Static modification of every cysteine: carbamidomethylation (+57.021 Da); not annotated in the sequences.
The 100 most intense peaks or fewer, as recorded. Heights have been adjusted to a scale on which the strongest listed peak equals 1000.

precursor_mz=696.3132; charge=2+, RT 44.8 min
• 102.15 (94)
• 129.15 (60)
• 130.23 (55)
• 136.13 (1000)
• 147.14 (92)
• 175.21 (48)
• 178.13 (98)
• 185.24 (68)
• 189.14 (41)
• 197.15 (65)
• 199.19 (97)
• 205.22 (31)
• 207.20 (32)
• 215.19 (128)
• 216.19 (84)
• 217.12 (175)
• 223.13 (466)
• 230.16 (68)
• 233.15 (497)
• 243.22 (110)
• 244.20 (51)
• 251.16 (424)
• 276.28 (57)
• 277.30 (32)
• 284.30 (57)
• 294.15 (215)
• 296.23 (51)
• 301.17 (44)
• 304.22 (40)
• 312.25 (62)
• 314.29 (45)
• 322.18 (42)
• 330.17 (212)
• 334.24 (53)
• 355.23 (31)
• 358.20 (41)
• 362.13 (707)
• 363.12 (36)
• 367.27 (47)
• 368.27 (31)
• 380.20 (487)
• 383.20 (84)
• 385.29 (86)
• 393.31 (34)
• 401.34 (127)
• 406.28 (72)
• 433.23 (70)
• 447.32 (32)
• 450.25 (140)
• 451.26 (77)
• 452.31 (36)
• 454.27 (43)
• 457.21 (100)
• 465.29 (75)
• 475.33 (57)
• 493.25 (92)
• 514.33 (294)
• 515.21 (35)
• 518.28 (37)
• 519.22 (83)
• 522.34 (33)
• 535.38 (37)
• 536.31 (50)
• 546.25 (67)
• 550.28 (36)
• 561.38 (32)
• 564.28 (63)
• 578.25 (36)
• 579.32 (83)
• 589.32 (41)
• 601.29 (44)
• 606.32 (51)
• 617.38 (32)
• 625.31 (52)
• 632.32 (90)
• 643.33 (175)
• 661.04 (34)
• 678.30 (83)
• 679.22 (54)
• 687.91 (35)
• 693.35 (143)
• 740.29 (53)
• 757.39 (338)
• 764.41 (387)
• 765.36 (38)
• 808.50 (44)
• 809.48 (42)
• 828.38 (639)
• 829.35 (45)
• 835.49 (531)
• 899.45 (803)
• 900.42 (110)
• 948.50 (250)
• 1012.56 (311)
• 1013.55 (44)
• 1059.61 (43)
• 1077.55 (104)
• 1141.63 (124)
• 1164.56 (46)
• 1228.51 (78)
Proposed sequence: YSELAANEGYM(+15.99)K
Assignment confidence: 99%
Other contenders: none found
PTMs: oxidation on M11; Elemental formula: C60H90N14O22S; Share of listed intensity explained: 52%; Bond coverage: 10 of 11; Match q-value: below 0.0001
Fragment assignments:
| m/z | ion |
|---|---|
| 147.14 | y1 +K |
| 294.15 | y2 +M(+15.99) |
| 457.21 | y3 +Y |
| 514.33 | y4 +G |
| 643.33 | y5 +E |
| 757.39 | y6 +N |
| 828.38 | y7 +A |
| 899.45 | y8 +A |
| 450.25 | y8++ |
| 1012.56 | y9 +L |
| 1141.63 | y10 +E |
| 251.16 | b2 +YS |
| 380.20 | b3 +E |
| 493.25 | b4 +L |
| 564.28 | b5 +A |
| 129.15 | y1-H2O |
| 276.28 | y2-H2O |
| 625.31 | y5-H2O |
| 740.29 | y6-NH3 |
| 233.15 | b2-H2O |
| 362.13 | b3-H2O |
| 475.33 | b4-H2O |
| 546.25 | b5-H2O |
| 617.38 | b6-H2O |
| 223.13 | a2 |
| 465.29 | a4 |
| 536.31 | a5 |
| 363.12 | b3-H2O isotope |
| 515.21 | y4 isotope |
| 829.35 | y7 isotope |
| 900.42 | y8 isotope |
| 1013.55 | y9 isotope |

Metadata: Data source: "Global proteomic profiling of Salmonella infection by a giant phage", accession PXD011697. Sample origin: Salmonella phage SPN3US. Sample conditions: material: cells; medium: M9CA medium with glucose. The digesting enzyme was trypsin. The instrument used was Orbitrap Fusion Lumos. MS2 resolution: low (0.5 m/z tolerance).